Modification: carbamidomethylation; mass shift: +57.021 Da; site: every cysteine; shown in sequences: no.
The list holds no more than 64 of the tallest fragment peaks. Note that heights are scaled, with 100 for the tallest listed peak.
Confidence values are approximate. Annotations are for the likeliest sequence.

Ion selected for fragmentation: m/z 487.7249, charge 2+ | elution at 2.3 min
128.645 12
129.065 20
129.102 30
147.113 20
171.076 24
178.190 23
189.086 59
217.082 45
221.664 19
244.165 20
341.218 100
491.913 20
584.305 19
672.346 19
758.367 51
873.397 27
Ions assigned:
147.113: y1
244.165: y2
341.218: y3
584.305: y5
758.367: y7
873.397: y8
217.082: b2
129.102: y1-18
189.086: a2
Possible peptides:
1. TDSSNEPPK	99%
Modifications: none
Chemical formula: C39H63N11O18
Error: -0.0 ppm
Explained intensity: 73%
Measured neutral mass: 973.435 Da

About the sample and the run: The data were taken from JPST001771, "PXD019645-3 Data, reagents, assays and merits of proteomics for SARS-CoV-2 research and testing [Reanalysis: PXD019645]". The study provides deep proteomes of cell line models used in SARS-CoV-2 research (Calu-3, Caco-2, ACE2-transfected A549, Vero E6) and follows proteome changes upon SARS-CoV-2 infection of Vero E6 cells. It also builds spectral libraries for DIA and PRM assays of viral proteins. Sample conditions: material: cells. The protein sample was treated with trypsin for digestion. Instrument = Orbitrap Fusion Lumos.